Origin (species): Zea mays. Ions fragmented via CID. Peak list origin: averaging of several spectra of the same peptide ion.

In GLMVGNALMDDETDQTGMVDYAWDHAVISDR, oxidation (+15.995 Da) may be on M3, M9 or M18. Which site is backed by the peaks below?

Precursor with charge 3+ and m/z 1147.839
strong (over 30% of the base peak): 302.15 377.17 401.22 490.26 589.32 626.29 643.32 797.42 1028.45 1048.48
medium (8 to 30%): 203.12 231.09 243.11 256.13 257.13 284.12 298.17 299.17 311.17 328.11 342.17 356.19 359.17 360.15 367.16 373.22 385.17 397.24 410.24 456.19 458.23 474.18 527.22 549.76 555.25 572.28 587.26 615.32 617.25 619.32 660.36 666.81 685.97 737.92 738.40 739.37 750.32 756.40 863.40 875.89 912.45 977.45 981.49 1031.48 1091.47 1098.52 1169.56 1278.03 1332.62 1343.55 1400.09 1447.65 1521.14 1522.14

The site turns out to be M18: GLMVGNALMDDETDQTGM[+15.9949]VDYAWDHAVISDR. The modification must be on M18, not on M9, to fit y15^2 at 875.89 and y22^2 at 1278.03. On the basis of b3 at 302.15, b4 at 401.22 and b5 at 458.23, the site that fits is M18, not M3.

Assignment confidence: 98%
Interpreted peaks:
  377.17 y3
  490.26 y4
  589.32 y5
  660.36 y6
  797.42 y7
  912.45 y8
  1098.52 y9
  549.76 y9^2
  1169.56 y10
  1332.62 y11
  666.81 y11^2
  1447.65 y12
  875.89 y15^2
  1278.03 y22^2
  1343.55 y23^2
  1400.09 y24^2
  1521.14 y27^2
  302.15 b3
  401.22 b4
  458.23 b5
  572.28 b6
  643.32 b7
  756.40 b8
  359.17 y3-18
  360.15 y3-17
  555.25 b6-17
  626.29 b7-17
  738.40 b8-18
  739.37 b8-17
  373.22 a4
  615.32 a7
  231.09 internal ET
  243.11 internal GNA
  299.17 internal NAL
  342.17 internal VGNA
  356.19 internal GNAL
  474.18 internal ETDQ